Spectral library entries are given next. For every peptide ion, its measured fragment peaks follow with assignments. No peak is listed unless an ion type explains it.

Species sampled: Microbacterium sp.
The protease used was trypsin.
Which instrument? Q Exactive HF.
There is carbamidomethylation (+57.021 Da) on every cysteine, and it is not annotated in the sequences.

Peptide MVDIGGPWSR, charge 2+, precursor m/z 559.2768
[86.097:14] immonium L/I
[104.053:44] immonium M
[112.087:1] immonium R-17
[159.091:1] immonium W
[175.119:9] y(1)
[201.124:11] int DI-28
[203.121:100] a(2)
[215.102:2] int VD
[229.119:2] int DI
[231.116:23] b(2)
[262.151:2] y(2)
[284.142:1] int PW
[346.143:36] b(3)
[528.258:3] y(4)-17
[545.285:6] y(4)
[585.276:2] y(5)-17
[602.305:12] y(5)
[642.299:3] y(6)-17
[659.326:56] y(6)
[772.410:26] y(7)
[869.418:2] y(8)-18
[887.438:68] y(8)
[986.508:7] y(9)
Confidence: very high, 99%

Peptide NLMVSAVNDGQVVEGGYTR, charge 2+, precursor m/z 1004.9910
[175.119:7] y(1)
[200.139:50] a(2)
[203.121:7] int MV-28
[211.107:2] b(2)-17
[214.118:2] int VN
[228.134:62] b(2)
[231.115:6] int MV
[240.134:2] int VSA-18
[245.132:4] int LM
[258.145:5] int VSA
[276.167:7] y(2)
[300.138:7] int MVS-18
[318.147:4] int MVS
[327.203:2] int QVV
[331.179:15] a(3)
[341.164:4] b(3)-18
[342.147:5] b(3)-17
[359.174:83] b(3)
[389.185:2] int MVSA
[439.228:3] y(3)
[458.242:13] b(4)
[496.249:5] y(4)
[527.264:4] b(5)-18
[545.275:4] b(5)
[553.272:36] y(5)
[598.299:11] b(6)-18
[599.286:5] b(6)-17
[616.309:8] b(6)
[682.314:29] y(6)
[698.351:4] b(7)-17
[715.380:5] b(7)
[781.382:28] y(7)
[880.451:21] y(8)
[1008.502:5] y(9)
[1065.531:56] y(10)
[1180.556:23] y(11)
[1277.571:7] y(12)-17
[1294.600:84] y(12)
[1376.642:4] y(13)-17
[1393.670:55] y(13)
[1464.704:36] y(14)
[1533.722:6] y(15)-18
[1534.700:7] y(15)-17
[1551.738:100] y(15)
[1650.807:36] y(16)
[1781.842:12] y(17)
Confidence: very high, 99%

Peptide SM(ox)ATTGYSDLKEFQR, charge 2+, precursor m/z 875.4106
[171.076:16] b(2)-64
[175.119:51] y(1)
[235.075:100] b(2)
[242.113:17] b(3)-64
[306.112:17] b(3)
[579.289:29] y(4)
[820.467:18] y(6)
[1022.524:51] y(8)
[1242.623:96] y(10)
[1343.661:80] y(11)
[1444.696:25] y(12)
[1515.755:31] y(13)
Confidence: very high, 99%

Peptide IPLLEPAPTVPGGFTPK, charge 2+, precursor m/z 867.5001
[120.081:21] immonium F
[129.103:34] y(1)-18
[147.113:17] y(1)
[169.098:6] int PA
[183.150:37] a(2)
[211.144:79] b(2)
[227.175:5] int LL
[243.135:15] int LE
[244.166:48] y(2)
[324.228:55] b(3)
[356.217:4] int LLE
[409.319:14] a(4)
[437.311:16] b(4)
[453.272:48] int PLLE
[466.268:5] int PAPTV
[538.364:12] a(5)
[566.353:27] b(5)
[703.377:55] y(7)
[1000.542:28] y(10)
[1071.594:5] y(11)
[1168.641:100] y(12)
[1279.671:6] y(13)-18
[1297.685:16] y(13)
[1410.779:5] y(14)
Confidence: very high, 99%